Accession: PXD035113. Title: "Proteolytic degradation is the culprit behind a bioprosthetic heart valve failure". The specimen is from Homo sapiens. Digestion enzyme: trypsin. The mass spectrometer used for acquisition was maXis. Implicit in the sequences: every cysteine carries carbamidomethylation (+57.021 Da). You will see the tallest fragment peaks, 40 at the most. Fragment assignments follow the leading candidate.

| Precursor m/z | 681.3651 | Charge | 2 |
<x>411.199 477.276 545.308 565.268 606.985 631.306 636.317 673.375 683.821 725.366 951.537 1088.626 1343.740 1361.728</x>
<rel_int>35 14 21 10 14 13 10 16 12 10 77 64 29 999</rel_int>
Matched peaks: 951.537 [y10]; 411.199 [b4]; 565.268 [b6 +PG]; 636.317 [b7 +A]; 1361.728 [precursor]
Sequence: SSVHPGAKPASPAR
Posterior probability: 60%
Precursor neutral mass: 1360.716 Da